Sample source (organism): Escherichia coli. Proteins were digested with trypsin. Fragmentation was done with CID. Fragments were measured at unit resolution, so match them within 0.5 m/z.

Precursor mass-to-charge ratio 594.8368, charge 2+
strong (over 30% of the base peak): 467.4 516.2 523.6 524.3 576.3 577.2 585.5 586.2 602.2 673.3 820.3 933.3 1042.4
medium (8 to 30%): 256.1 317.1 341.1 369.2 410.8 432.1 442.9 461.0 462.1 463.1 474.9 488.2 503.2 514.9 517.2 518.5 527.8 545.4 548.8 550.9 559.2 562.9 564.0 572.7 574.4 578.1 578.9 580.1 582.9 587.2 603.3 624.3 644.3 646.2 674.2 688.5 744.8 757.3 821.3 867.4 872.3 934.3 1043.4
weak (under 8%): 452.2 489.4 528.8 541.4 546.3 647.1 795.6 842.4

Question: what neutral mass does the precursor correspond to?
1187.659 Da = 2 × (m/z − 1.00728).

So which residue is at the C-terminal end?
K, that is, lysine.

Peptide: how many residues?
The peptide has 12 residues.

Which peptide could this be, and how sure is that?
AALLM[+15.9949]AGLDGIK
How sure: confident

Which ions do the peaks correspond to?
256.1 b3
317.1 y3
341.1 a4
369.2 b4
410.8 y8^2
432.1 y4
467.4 y9^2
488.2 a5
516.2 b5
517.2 b5 iso1
523.6 y10^2
545.4 y5
559.2 y11^2 or a6
585.5 parent-18^2
602.2 y6
603.3 y6 iso1
644.3 b7
673.3 y7
674.2 y7 iso1
757.3 b8
820.3 y8
821.3 y8 iso1
872.3 b9
933.3 y9
934.3 y9 iso1
1042.4 b11
1043.4 b11 iso1

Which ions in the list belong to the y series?
y3, y4, y5, y6, y7, y8, y9 and y10.

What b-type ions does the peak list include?
b3, b4, b5, b7, b8, b9 and b11.

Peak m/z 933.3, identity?
At m/z 933.3 the ion is y9, which denotes the last 9 residues (LMAGLDGIK), charge 1+.

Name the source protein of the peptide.
Glutamine synthetase (glnA, P0A9C7), residues 373 to 384.